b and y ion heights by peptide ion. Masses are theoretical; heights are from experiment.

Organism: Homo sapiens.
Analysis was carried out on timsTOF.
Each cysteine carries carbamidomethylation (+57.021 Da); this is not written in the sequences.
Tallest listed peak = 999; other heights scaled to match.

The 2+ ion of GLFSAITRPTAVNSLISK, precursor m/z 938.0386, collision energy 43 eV
[234.14,999] y2
[318.18,478] b3
[347.23,696] y3
[476.25,733] b5
[547.34,454] y5
[589.33,266] b6
[690.38,351] b7
[760.46,466] y7
[831.49,164] y8
[846.48,623] b8
[1115.62,454] b11
[1214.69,266] b12
[1415.76,254] b14

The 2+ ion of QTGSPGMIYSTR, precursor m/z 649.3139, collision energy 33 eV
[230.11,567] b2
[363.20,895] y3
[526.26,815] y4
[528.24,663] b6
[639.35,735] y5
[659.28,320] b7
[770.39,376] y6
[772.37,384] b8
[827.41,759] y7
[924.46,663] y8
[935.43,999] b9
[1011.49,416] y9
[1068.51,424] y10
[1169.56,280] y11

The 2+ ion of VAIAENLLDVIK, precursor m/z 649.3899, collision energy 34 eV
[260.20,548] y2
[284.20,651] b3
[355.23,394] b4
[359.27,657] y3
[474.29,519] y4
[587.38,999] y5
[598.32,314] b6
[700.46,605] y6
[711.40,228] b7
[814.50,320] y7
[939.51,657] b9
[943.55,565] y8
[1014.58,480] y9
[1038.58,354] b10
[1127.67,245] y10
[1151.67,348] b11
[1198.70,588] y11

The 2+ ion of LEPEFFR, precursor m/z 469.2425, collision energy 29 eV
[243.13,334] b2
[322.19,386] y2
[340.19,209] b3
[469.23,163] b4
[469.26,450] y3
[598.30,886] y4
[695.35,999] y5
[824.39,107] y6

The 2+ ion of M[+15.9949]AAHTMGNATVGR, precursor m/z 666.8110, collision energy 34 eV
[290.12,572] b3
[331.21,608] y3
[427.18,702] b4
[503.29,420] y5
[528.22,514] b5
[617.34,999] y6
[659.26,275] b6
[674.36,890] y7
[805.40,586] y8
[901.37,608] b9
[906.45,355] y9
[1002.41,739] b10
[1043.51,536] y10
[1114.54,767] y11
[1158.50,376] b12

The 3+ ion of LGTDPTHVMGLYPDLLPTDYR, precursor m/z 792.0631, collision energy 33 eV
[326.16,257] y5 2+
[338.18,356] y2
[382.70,531] y6 2+
[387.19,441] b4
[439.24,378] y7 2+
[453.21,225] y3
[505.24,625] b10 2+
[545.28,873] y9 2+
[554.26,459] y4
[561.78,999] b11 2+
[626.81,481] y10 2+
[643.32,572] b12 2+
[651.31,999] y5
[691.84,841] b13 2+
[711.87,490] y12 2+
[722.35,257] b7
[749.36,324] b14 2+
[764.39,603] y6
[805.90,194] b15 2+
[821.42,274] b8
[862.44,400] b16 2+
[877.48,261] y7
[895.45,135] y15 2+
[952.46,180] b9
[961.49,356] b18 2+
[992.50,252] y8
[994.50,310] y17 2+
[1009.48,207] b10
[1019.00,562] b19 2+
[1089.56,203] y9
[1102.54,351] y19 2+
[1122.56,463] b11
[1131.05,261] y20 2+
[1252.62,347] y10
[1285.62,320] b12
[1610.79,266] b15